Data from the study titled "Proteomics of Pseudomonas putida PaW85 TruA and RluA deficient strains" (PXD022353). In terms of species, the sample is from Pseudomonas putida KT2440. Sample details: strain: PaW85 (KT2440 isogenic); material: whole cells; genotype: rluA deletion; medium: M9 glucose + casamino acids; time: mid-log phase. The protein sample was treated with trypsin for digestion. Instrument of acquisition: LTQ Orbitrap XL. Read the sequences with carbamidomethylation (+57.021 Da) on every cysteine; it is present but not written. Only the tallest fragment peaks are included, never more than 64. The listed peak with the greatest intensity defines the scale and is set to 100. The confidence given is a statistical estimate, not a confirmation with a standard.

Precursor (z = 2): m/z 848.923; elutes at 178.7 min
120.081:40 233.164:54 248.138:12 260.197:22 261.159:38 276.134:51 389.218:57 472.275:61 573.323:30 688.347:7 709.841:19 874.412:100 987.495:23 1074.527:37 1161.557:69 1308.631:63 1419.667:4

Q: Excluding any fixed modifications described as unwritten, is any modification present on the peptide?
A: Negative.

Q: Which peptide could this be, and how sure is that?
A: IFQFSSIGEDTPDLK
Est. probability: 0.99
Alternative assignments: none

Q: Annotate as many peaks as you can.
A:
260.197  y2
472.275  y4
573.323  y5
688.347  y6
874.412  y8
987.495  y9
1074.527  y10
1161.557  y11
1308.631  y12
261.159  b2
389.218  b3
709.841  y13-H2O^2
233.164  a2
248.138  internal FQ-CO
276.134  internal FQ
120.081  F immonium

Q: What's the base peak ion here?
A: m/z 874.412: y8, the last 8 residues (GEDTPDLK), charge 1+.

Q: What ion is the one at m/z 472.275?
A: Assignment for m/z 472.275: y4, i.e. the last 4 residues (PDLK), charge 1+.